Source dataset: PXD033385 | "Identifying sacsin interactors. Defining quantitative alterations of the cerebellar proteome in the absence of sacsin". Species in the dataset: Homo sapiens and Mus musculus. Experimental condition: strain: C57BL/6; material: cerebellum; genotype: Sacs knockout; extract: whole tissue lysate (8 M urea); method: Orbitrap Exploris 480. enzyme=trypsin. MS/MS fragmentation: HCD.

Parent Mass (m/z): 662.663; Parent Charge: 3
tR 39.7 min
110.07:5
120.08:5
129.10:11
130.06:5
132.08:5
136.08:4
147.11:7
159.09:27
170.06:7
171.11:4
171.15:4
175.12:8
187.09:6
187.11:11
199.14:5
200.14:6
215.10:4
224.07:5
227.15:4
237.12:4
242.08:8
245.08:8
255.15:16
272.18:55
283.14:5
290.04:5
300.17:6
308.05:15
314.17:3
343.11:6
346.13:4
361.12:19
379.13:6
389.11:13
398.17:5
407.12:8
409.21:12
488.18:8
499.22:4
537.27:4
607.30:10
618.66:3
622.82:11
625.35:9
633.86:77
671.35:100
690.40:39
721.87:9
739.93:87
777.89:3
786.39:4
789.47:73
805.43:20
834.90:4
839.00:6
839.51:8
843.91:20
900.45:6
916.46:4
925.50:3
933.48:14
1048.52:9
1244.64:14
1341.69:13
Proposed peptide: WIDETPPVDQPSRFGNK
Assignment confidence: 0.99
Modified residues: none
Explained intensity: 40%
Stretches of unproven order: P7-V8, P11-F14, G15-N16
Peak identities:
110.07:5 (n/a)
120.08:5 (F immonium)
129.10:11 (y1-H2O)
130.06:5 (n/a)
132.08:5 (n/a)
136.08:4 (n/a)
147.11:7 (y1)
159.09:27 (W immonium)
170.06:7 (n/a)
171.11:4 (n/a)
171.15:4 (n/a)
175.12:8 (n/a)
187.09:6 (n/a)
187.11:11 (n/a)
199.14:5 (n/a)
200.14:6 (n/a)
215.10:4 (n/a)
224.07:5 (n/a)
227.15:4 (n/a)
237.12:4 (n/a)
242.08:8 (n/a)
245.08:8 (n/a)
255.15:16 (n/a)
272.18:55 (a2)
283.14:5 (n/a)
290.04:5 (n/a)
300.17:6 (b2)
308.05:15 (n/a)
314.17:3 (n/a)
343.11:6 (n/a)
346.13:4 (internal-DET)
361.12:19 (n/a)
379.13:6 (n/a)
389.11:13 (n/a)
398.17:5 (n/a)
407.12:8 (n/a)
409.21:12 (internal-PPVD)
488.18:8 (n/a)
499.22:4 (n/a)
537.27:4 (internal-PPVDQ)
607.30:10 (n/a)
618.66:3 (n/a)
622.82:11 (y11²⁺)
625.35:9 (n/a)
633.86:77 (n/a)
671.35:100 (y12²⁺)
690.40:39 (n/a)
721.87:9 (y13²⁺)
739.93:87 (n/a)
777.89:3 (n/a)
786.39:4 (y14²⁺)
789.47:73 (n/a)
805.43:20 (y7)
834.90:4 (b14²⁺)
839.00:6 (n/a)
839.51:8 (n/a)
843.91:20 (y15²⁺)
900.45:6 (y16²⁺)
916.46:4 (y8-NH3)
925.50:3 (n/a)
933.48:14 (y8)
1048.52:9 (y9)
1244.64:14 (y11)
1341.69:13 (y12)